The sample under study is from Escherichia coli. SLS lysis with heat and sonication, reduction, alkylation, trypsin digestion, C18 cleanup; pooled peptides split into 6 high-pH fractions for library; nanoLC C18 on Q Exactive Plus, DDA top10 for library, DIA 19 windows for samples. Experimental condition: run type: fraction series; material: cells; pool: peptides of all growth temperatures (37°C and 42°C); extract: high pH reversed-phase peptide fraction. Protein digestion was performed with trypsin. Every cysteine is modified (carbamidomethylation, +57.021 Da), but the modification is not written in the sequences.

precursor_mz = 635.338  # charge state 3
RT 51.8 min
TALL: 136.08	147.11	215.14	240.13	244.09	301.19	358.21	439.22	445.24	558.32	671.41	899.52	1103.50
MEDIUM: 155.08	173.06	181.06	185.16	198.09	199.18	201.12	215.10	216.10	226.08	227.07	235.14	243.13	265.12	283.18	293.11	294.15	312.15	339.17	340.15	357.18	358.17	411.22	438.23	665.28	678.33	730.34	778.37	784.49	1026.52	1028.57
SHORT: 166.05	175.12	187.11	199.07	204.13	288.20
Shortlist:
1) QDLVYEKEDLLISGPGK 99%
Modifications: none
Monoisotopic mass: 1902.9939 Da
Backbone bonds with an ion: 12 of 16
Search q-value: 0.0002
Order not shown by the fragments: Q1-D2, V4-K7
Fragment assignments: 136.08 imm(Y); 147.11 y1+; 155.08 GP internal; 187.11 y2-NH3+; 201.12 IS internal; 204.13 y2+; 216.10 a2+; 226.08 b2-H2O+; 227.07 b2-NH3+; 244.09 b2+; 265.12 YE-CO internal; 283.18 y3-H2O+; 293.11 YE internal; 301.19 y3+; 339.17 b3-H2O+; 340.15 b3-NH3+; 357.18 b3+; 358.21 y4+; 438.23 b4-H2O+; 439.22 b4-NH3+; 445.24 y5+; 558.32 y6+; 671.41 y7+; 730.34 b6-H2O+; 784.49 y8+; 899.52 y9+; 1028.57 y10+; 1103.50 b9-NH3+